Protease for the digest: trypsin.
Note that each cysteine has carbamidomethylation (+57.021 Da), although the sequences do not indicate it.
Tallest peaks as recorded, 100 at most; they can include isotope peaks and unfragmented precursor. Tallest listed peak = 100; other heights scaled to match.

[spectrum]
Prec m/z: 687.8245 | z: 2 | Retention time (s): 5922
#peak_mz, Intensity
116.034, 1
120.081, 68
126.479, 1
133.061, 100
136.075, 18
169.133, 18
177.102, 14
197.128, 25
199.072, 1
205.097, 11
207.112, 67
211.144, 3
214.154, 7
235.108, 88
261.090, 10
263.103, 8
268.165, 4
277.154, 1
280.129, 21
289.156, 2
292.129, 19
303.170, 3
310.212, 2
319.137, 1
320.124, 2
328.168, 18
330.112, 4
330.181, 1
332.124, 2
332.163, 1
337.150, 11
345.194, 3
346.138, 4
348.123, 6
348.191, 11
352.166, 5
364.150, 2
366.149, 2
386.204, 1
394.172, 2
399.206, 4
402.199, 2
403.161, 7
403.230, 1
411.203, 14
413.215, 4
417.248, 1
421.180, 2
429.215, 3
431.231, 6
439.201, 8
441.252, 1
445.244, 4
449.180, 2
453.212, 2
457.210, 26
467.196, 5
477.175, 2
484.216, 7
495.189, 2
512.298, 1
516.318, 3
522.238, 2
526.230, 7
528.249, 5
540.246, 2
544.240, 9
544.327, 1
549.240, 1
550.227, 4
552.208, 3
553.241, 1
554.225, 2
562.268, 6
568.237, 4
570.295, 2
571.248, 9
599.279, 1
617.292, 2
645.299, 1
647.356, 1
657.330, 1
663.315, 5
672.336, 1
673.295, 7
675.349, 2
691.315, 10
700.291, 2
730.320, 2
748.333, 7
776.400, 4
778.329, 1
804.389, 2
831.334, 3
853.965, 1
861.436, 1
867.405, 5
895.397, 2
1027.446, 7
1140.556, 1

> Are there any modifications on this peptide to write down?
Negative.

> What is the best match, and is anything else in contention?
AYLPVMESFGFN
Assignment confidence: 0.99
Not ruled out: none found

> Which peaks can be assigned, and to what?
116.034 -> y1-NH3 | 120.081 -> immonium F | 133.061 -> y1 | 136.075 -> immonium Y | 169.133 -> internal PV-CO | 177.102 -> internal FG-CO | 197.128 -> internal PV | 205.097 -> internal FG | 207.112 -> a2 | 211.144 -> internal LP | 235.108 -> b2 | 261.090 -> internal ME | 263.103 -> y2-NH3 | 277.154 -> internal YL | 280.129 -> y2 | 292.129 -> internal SFG | 310.212 -> internal LPV | 319.137 -> y3-H2O | 320.124 -> y3-NH3 | 328.168 -> internal PVM | 330.112 -> internal MES-H2O | 330.181 -> b3-H2O | 337.150 -> y3 | 346.138 -> internal ESF-H2O | 348.123 -> internal MES | 348.191 -> b3 | 352.166 -> internal FGF | 364.150 -> internal ESF | 417.248 -> a4 | 441.252 -> internal LPVM | 445.244 -> b4 | 457.210 -> internal PVME | 467.196 -> y4-NH3 | 484.216 -> y4 | 495.189 -> internal MESF | 544.240 -> internal PVMES | 553.241 -> y5-H2O | 554.225 -> y5-NH3 | 571.248 -> y5 | 647.356 -> a6 | 675.349 -> b6 | 691.315 -> internal PVMESF | 700.291 -> y6 | 776.400 -> a7 | 804.389 -> b7 | 831.334 -> y7 | 1027.446 -> y9